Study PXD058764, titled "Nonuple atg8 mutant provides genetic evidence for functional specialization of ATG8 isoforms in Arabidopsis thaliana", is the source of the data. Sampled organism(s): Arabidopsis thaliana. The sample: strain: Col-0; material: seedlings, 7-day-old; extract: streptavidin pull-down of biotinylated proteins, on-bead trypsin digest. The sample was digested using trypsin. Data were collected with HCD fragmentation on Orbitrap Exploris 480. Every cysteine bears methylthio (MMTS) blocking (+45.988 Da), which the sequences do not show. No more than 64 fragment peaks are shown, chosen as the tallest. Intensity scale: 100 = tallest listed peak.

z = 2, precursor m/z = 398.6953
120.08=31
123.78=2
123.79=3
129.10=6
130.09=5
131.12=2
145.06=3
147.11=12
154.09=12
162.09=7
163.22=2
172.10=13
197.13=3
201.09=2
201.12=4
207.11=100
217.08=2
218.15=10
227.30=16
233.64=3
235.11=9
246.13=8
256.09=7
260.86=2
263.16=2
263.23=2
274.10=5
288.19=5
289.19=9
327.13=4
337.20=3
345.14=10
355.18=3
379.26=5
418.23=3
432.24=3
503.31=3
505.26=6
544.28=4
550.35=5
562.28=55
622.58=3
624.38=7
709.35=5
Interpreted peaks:
207.11  a2
562.28  y6
120.08  immonium F
147.11  y1
218.15  y2
345.14  internal-GSEA
235.11  b2
289.19  y3
256.09  internal-GSE-H2O
129.10  y1-H2O
505.26  y5
274.10  internal-GSE
709.35  y7
130.09  y1-NH3
544.28  y6-H2O
201.12  y2-NH3
418.23  y4
355.18  y7(2+)
145.06  internal-GS
201.09  internal-EA
217.08  internal-SE
Possible identities:
#1 SFGSEAAK [99%]
Modified residues: none | Chemical formula: C34H53N9O13 | Intensity explained: 72% | Neutral mass: 795.376 Da | Residues the ladder does not order: none